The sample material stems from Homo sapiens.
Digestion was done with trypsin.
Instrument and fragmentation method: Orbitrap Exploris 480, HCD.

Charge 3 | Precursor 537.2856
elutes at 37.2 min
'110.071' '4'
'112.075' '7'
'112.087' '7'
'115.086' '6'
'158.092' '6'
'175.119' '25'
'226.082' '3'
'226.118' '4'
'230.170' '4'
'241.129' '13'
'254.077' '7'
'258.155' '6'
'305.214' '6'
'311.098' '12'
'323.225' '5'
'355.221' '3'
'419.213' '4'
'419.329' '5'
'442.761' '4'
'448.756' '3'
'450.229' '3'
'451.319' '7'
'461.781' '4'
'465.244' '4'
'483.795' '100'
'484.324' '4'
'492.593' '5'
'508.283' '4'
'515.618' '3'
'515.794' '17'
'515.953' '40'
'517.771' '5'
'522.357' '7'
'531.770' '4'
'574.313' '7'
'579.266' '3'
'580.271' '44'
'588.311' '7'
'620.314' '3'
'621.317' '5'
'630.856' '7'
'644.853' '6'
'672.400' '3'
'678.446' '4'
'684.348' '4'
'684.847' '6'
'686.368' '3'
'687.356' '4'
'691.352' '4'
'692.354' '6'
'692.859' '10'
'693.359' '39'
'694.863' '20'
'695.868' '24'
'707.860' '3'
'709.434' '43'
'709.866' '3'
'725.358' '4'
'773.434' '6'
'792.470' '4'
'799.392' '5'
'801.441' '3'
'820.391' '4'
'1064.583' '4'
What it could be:
1) (+304.21)-C(+57.02)DTRPQLLM(+15.99)R, probability 0.99
Modifications: a TMTpro tag on the N-terminus, carbamidomethylation on C1 and oxidation on M9 | Molecular formula: C60[13C]7H117N19[15N]2O20S2 | Intensity explained: 53% | Cleavages seen: 7 of 9 | Protein: Integrin beta-2 (ITGB2, P05107) | Residues: 62-71 | Taxon: Homo sapiens
Interpreted peaks:
'110.071' '4' "?"
'112.075' '7' "?"
'112.087' '7' "Imm-R-NH3"
'115.086' '6' "?"
'158.092' '6' "y1-NH3+"
'175.119' '25' "y1+"
'226.082' '3' "?"
'226.118' '4' "?"
'230.170' '4' "?"
'241.129' '13' "?"
'254.077' '7' "?"
'258.155' '6' "y2-CH4SO+"
'305.214' '6' "tag ion"
'311.098' '12' "?"
'323.225' '5' "?"
'355.221' '3' "?"
'419.213' '4' "b4++"
'419.329' '5' "?"
'442.761' '4' "?"
'448.756' '3' "?"
'450.229' '3' "?"
'451.319' '7' "?"
'461.781' '4' "?"
'465.244' '4' "b1+"
'483.795' '100' "y8-CH4SO++"
'484.324' '4' "y4-CH4SO+"
'492.593' '5' "?"
'508.283' '4' "?"
'515.618' '3' "?"
'515.794' '17' "y8++"
'515.953' '40' "precursor-CH4SO+++"
'517.771' '5' "?"
'522.357' '7' "?"
'531.770' '4' "b6++"
'574.313' '7' "?"
'579.266' '3' "?"
'580.271' '44' "b2+"
'588.311' '7' "b7++"
'620.314' '3' "?"
'621.317' '5' "?"
'630.856' '7' "?"
'644.853' '6' "b8++"
'672.400' '3' "?"
'678.446' '4' "?"
'684.348' '4' "?"
'684.847' '6' "?"
'686.368' '3' "?"
'687.356' '4' "?"
'691.352' '4' "?"
'692.354' '6' "?"
'692.859' '10' "?"
'693.359' '39' "?"
'694.863' '20' "?"
'695.868' '24' "?"
'707.860' '3' "?"
'709.434' '43' "y6-CH4SO+"
'709.866' '3' "?"
'725.358' '4' "?"
'773.434' '6' "y6+"
'792.470' '4' "?"
'799.392' '5' "?"
'801.441' '3' "?"
'820.391' '4' "b4-NH3+"
'1064.583' '4' "?"